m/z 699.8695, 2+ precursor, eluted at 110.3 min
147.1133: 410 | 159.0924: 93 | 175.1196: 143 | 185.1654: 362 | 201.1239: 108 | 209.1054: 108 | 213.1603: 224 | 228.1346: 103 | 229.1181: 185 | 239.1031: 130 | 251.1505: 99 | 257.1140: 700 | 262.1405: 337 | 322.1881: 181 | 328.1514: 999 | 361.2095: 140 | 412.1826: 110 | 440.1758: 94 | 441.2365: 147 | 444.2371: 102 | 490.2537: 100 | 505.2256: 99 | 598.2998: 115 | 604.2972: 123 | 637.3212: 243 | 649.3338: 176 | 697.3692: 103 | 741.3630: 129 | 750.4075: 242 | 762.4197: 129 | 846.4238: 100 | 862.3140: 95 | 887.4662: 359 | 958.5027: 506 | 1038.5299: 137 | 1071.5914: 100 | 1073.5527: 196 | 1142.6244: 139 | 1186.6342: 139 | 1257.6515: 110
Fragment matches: y1 +K = 147.1133, y2 +D = 262.1405, y3 +V = 361.2095, y4 +E = 490.2537, y5 +F = 637.3212, y6 +L = 750.4075, y7 +H = 887.4662, y7++ = 444.2371, y8 +A = 958.5027, y9 +I = 1071.5914, y10 +A = 1142.6244, y11 +D = 1257.6515, b2 +[+42.0106]-VD = 257.1140, b3 +A = 328.1514, b4 +I = 441.2365, b6 +AH = 649.3338, b7 +L = 762.4197, b9 +FE = 1038.5299, b2-H2O = 239.1031, a2 = 229.1181, AH internal = 209.1054, HL internal = 251.1505, IAH internal = 322.1881
Rank 1: [+42.0106]-VDAIAHLFEVDK - good, 90%
Chemical formula: C64H99N15O20
Calculated monoisotopic mass: 1397.7191 Da
Explained intensity: 71%
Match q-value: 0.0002
Source protein: alpha-glucosidase (BmMal2, D8KY55)
Protein positions: 224-235
Neutral mass: 1397.724 Da

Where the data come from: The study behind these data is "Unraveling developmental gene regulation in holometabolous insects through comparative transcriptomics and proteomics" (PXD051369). Organism: Bombyx mori. Recorded for this sample: material: whole animal; time: pupa, day 3 post-pupation; stage: pupa. The digest was prepared with trypsin. The peptide ions were fragmented by HCD; the mass spectrometer was Orbitrap Exploris 480.